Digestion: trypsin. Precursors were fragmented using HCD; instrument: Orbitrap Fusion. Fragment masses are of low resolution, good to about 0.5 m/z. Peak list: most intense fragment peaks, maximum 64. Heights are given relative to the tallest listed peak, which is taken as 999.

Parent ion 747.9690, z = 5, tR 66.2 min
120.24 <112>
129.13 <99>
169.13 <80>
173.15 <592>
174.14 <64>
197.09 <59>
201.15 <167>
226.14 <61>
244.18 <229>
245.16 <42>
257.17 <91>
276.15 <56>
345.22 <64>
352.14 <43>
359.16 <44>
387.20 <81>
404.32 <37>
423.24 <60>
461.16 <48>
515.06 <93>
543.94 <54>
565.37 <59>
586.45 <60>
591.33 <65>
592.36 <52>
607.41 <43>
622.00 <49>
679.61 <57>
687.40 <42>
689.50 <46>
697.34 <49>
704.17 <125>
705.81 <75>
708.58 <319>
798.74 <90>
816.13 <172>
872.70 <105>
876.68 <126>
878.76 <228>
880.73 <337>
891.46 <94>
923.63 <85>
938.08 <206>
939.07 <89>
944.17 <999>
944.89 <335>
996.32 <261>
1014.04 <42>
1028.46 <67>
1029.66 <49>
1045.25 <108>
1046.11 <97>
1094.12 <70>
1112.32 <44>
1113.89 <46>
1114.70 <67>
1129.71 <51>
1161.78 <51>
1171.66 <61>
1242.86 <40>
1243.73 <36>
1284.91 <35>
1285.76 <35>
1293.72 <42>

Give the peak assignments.
- y25+++, 944.17
- a2, 173.15
- y2, 244.18
- y23+++, 878.76
- y15++, 816.13
- b2, 201.15
- F immonium, 120.24
- y16++ or y23-H2O+++, 872.70
- y1-H2O, 129.13
- y8, 891.46
- y9++, 515.06
- y9, 1028.46
- y3, 345.22
- y2-H2O, 226.14
- y21++, 1171.66
- b6-H2O, 586.45
- y10++, 565.37
- y12++, 679.61
- y10, 1129.71
- y9 isotope, 1029.66
- y11++, 622.00
- y5, 607.41
- y11, 1242.86
- y11 isotope, 1243.73

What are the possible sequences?
1. TVQGAFFGVPVYKDHENCISGEDITHNGIVYTPK - confident, 99%

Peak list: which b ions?
b2.

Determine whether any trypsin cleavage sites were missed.
Missed cleavages: 1; C-terminal to K13.

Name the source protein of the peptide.
Pregnancy zone protein (Pzp, Q61838), residues 625 to 658.